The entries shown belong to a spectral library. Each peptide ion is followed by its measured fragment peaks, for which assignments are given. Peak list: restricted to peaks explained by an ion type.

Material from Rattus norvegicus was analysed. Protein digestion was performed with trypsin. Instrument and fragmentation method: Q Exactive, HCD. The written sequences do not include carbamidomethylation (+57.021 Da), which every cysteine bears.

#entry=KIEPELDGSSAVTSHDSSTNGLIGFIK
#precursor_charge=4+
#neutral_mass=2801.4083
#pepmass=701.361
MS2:
577.371 (1000) y(5)
464.286 (781) y(4)
371.229 (575) b(3)
597.324 (518) b(5)
747.477 (470) y(7)
260.197 (284) y(2)
882.456 (280) b(8)
861.519 (267) y(8)
825.437 (261) b(7)
710.410 (256) b(6)
147.113 (252) y(1)
455.211 (238) int(PELD)
227.103 (227) int(EP)
1127.560 (207) b(11)
1038.514 (194) b(10)-H2O
318.182 (172) int(IGF)
690.456 (157) y(6)
951.475 (144) b(9)-H2O
969.494 (143) b(9)
838.432 (142) y(16) 2+
1251.637 (128) y(12)
353.219 (128) b(3)-H2O
407.264 (125) y(3)
242.187 (117) b(2)
788.896 (113) y(15) 2+
1056.514 (112) b(10)
199.108 (104) int(EP-CO)
229.118 (101) int(LD)
1136.617 (99) y(11)
143.117 (93) int(AV-CO)
1056.978 (93) b(21) 2+
1039.498 (93) b(10)-NH3
340.187 (83) int(IEP)
253.093 (82) int(HD)
694.857 (81) y(13) 2+
780.391 (79) b(23) 3+
1109.531 (78) b(11)-H2O
1049.596 (77) y(10)
519.755 (69) b(10)-H2O 2+
1113.518 (69) b(22) 2+
917.466 (68) y(18) 2+
873.948 (65) y(17) 2+
171.113 (65) int(AV)
225.098 (60) int(SH)
340.124 (57) int(SHD)
468.281 (57) b(4)
1475.735 (56) y(14)
512.233 (56) int(PELDG)
Certainty: 0.99

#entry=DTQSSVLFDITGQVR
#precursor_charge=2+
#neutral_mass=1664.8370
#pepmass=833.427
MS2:
1048.578 (1000) y(9)
935.493 (812) y(8)
788.425 (467) y(7)
1321.710 (355) y(12)
1147.645 (352) y(10)
673.398 (327) y(6)
201.124 (311) int(DI-CO)
1234.678 (311) y(11)
199.072 (253) b(2)-H2O
560.314 (229) y(5)
600.262 (218) b(6)-H2O
327.129 (191) b(3)-H2O
459.270 (171) y(4)
175.119 (162) y(1)
216.098 (149) int(QS)
501.192 (119) b(5)-H2O
345.141 (119) b(3)
432.173 (116) b(4)
230.113 (101) int(TQ)
217.083 (100) b(2)
198.087 (87) int(QS-H2O)
414.163 (74) b(4)-H2O
189.087 (63) a(2)
618.278 (62) b(6)
274.188 (58) y(2)
229.119 (57) int(DI)
713.346 (53) b(7)-H2O
212.104 (53) int(TQ-H2O)
376.187 (37) int(LFD)
731.357 (32) b(7)
317.144 (30) a(3)
1449.757 (29) y(13)
Certainty: 0.99

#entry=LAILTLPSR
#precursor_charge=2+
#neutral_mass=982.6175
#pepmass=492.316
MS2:
573.334 (1000) y(5)
686.418 (854) y(6)
185.129 (701) b(2)
175.119 (525) y(1)
157.134 (418) a(2)
799.499 (339) y(7)
298.213 (326) b(3)
359.204 (296) y(3)
199.181 (251) int(IL-CO)
227.176 (208) int(IL)
342.176 (190) y(3)-NH3
870.549 (161) y(8)
472.289 (153) y(4)
Certainty: 0.99